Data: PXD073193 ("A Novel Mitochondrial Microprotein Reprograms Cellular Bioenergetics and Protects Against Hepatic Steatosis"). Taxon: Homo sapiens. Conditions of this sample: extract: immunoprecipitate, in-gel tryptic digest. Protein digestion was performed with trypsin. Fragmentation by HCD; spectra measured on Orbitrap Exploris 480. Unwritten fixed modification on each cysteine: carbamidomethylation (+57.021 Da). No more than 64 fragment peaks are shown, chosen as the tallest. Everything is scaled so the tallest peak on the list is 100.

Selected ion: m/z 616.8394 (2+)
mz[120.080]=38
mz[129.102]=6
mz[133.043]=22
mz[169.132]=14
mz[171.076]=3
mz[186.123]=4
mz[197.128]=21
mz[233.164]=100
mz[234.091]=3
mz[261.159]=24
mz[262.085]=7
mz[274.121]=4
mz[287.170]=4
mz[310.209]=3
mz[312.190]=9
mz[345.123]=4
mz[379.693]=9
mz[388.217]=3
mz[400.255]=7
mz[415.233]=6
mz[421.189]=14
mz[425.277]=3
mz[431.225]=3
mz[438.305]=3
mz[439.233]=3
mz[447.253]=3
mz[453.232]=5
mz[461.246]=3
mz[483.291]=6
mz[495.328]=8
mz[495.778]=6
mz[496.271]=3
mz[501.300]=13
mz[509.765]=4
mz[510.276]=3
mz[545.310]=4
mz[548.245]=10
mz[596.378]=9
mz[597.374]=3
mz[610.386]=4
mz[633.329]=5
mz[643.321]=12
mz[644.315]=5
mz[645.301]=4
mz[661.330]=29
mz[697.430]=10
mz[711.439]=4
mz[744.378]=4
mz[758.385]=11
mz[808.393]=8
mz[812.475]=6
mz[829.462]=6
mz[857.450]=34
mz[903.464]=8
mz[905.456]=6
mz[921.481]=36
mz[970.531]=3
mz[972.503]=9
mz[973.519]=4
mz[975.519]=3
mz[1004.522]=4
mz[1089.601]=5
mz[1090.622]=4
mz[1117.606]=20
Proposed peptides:
#1 FICTTGKLPVP [99%]
Modified residues: only the fixed ones
Precursor error: +0.6 ppm
Bonds covered: 8 of 10
Measured neutral mass: 1231.664 Da
Matched peaks:
ion	m/z
immonium F	120.080
immonium C(cam)	133.043
int(GK)	186.123
y2-H2O	197.128
a2	233.164
int(CT-CO)	234.091
b2	261.159
int(CT)	262.085
int(IC)	274.121
int(TGK)	287.170
int(LPV)	310.209
y3	312.190
int(TTGK)	388.217
int(TGKL)	400.255
b3	421.189
y4	425.277
int(KLPV)	438.305
b8++	461.246
b9++	509.765
y6	610.386
y7	711.439
b7	808.393
y8	812.475
b8-H2O	903.464
b8	921.481
y9	972.503
a10	1089.601
b10	1117.606